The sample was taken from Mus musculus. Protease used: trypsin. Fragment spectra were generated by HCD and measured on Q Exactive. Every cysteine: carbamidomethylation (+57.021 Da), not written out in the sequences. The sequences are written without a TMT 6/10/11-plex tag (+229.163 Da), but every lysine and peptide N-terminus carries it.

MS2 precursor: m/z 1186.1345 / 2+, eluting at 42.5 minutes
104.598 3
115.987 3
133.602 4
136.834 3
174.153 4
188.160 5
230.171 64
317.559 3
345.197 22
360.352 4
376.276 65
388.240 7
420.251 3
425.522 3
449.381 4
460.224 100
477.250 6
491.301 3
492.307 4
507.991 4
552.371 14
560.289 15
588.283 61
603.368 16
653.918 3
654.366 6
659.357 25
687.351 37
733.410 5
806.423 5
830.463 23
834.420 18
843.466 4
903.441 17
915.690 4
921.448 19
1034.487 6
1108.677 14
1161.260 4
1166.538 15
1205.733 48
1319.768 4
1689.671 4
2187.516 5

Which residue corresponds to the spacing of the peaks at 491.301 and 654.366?
They sit 163.065 apart, and that matches tyrosine (Y) (residue mass 163.063).

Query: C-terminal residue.
The residue is lysine (K).

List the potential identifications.
#1 DDQVFSMNPPKYDK: 0.99

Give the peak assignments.
* 376.276 = y(1)+
* 491.301 = y(2)+
* 654.366 = y(3)+
* 1108.677 = y(5)+
* 1205.733 = y(6)+
* 1319.768 = y(7)+
* 345.197 = b(1)+
* 460.224 = b(2)+
* 588.283 = b(3)+
* 687.351 = b(4)+
* 834.420 = b(5)+
* 921.448 = b(6)+
* 1166.538 = b(8)+
* 903.441 = b(6)-H2O+
* 1034.487 = b(7)-H2O+
* 560.289 = a(3)+
* 659.357 = a(4)+
* 806.423 = a(5)+
* 552.371 = int(PPK)
* 733.410 = int(PKYD)
* 830.463 = int(PPKYD)
* 230.171 = tag ion

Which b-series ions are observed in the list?
b1, b2, b3, b4, b5, b6 and b8.

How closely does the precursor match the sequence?
The calculated m/z equals 1186.1322; accordingly, the error equals +2.0 ppm.

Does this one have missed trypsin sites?
1, C-terminal to K11.

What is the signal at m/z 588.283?
m/z 588.283 corresponds to b(3)+, i.e. the first 3 residues (DDQ), charge 1+.